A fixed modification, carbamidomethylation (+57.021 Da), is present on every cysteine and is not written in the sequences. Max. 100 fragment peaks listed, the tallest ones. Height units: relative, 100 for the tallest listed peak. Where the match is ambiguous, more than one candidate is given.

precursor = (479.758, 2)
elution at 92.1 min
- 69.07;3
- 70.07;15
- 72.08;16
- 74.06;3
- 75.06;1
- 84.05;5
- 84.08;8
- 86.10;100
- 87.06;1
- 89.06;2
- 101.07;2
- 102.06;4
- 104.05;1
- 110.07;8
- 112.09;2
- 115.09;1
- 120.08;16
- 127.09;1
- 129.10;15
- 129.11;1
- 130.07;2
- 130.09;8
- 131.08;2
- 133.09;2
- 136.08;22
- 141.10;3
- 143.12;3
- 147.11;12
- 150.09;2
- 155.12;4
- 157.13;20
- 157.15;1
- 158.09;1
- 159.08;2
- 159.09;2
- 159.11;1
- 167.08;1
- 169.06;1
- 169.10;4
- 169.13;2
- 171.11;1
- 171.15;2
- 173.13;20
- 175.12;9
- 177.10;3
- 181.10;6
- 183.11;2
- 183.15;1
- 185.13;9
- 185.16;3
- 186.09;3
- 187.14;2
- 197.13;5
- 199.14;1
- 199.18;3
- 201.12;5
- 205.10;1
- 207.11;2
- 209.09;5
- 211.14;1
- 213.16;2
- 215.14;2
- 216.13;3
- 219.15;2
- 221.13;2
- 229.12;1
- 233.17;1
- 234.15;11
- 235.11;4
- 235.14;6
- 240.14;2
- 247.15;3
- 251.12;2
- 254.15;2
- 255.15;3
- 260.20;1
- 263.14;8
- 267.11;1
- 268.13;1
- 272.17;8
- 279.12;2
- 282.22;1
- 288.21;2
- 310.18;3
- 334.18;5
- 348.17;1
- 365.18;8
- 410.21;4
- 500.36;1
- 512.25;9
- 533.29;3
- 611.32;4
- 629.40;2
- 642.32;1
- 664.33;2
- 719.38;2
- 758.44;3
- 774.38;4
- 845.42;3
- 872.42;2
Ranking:
#1 IAYVFMSK (confidence 99%)
Modifications: none
Bonds covered: 7 of 7
Protein: Large ribosomal subunit protein uL23m (mrpl-23, Q9GYS9)
Position in protein: 102-109
Observed mass: 957.501 Da
Fragment ions: 86.10 imm. L/I | 136.08 imm. Y | 157.13 a2 | 120.08 imm. F | 72.08 imm. V | 129.10 y1-H2O | 147.11 y1 | 234.15 y2 | 185.13 b2 | 512.25 y4 | 84.08 imm. K-NH3 | 365.18 y3 | 263.14 int(YV) | 130.09 y1-NH3 | 235.14 int(YV-CO) | 334.18 int(AYV) | 235.11 int(AY) | 410.21 int(YVF) | 611.32 y5 | 774.38 y6 | 845.42 y7 | 216.13 y2-H2O | 247.15 int(VF) | 207.11 int(AY-CO) | 219.15 int(VF-CO) | 279.12 int(FM) | 251.12 int(FM-CO) | 104.05 imm. M

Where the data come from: Species in the dataset: Caenorhabditis elegans and Homo sapiens. Cleavage enzyme: trypsin. Instrument and fragmentation method: Q Exactive HF, HCD.